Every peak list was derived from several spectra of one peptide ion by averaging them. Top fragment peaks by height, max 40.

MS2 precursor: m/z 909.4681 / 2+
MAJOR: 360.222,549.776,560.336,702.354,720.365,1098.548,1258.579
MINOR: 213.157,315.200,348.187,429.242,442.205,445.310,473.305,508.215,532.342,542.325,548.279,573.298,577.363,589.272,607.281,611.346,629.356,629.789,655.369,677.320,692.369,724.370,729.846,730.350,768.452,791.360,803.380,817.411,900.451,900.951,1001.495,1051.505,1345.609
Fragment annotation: y4+ 548.279, y5+ +E 677.320, y6+ +N 791.360, y8+ +PL 1001.495, y9+ +P 1098.548, y9++ 549.776, y10+ +C[Carbamidomethyl] 1258.579, y10++ 629.789, y11+ +S 1345.609, y12++ +L 729.846, y13++ +F 803.380, b2+ +VL 213.157, b3+ +F 360.222, b4+ +L 473.305, b5+ +S 560.336, b6+ +C[Carbamidomethyl] 720.365, b7+ +P 817.411, b5-H2O+ 542.325, b6-H2O+ 702.354, a4+ 445.310, a5+ 532.342, a6+ 692.369, prec-H2O++ 900.451, int FLS 348.187, int FLSC[Carbamidomethyl] 508.215, y12++ 13C 730.350, prec-H2O++ 13C 900.951
Potential peptides:
* VLFLSC[Carbamidomethyl]PPLNEEMLR (99%)
Modified residues: carbamidomethylation on C6 | Calculated monoisotopic mass: 1816.9216 Da | Explained intensity: 82% | Stretches of unproven order: V1-L2, P8-L9, E12-R15

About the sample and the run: Organism of origin: Zea mays. The fragmentation method was CID.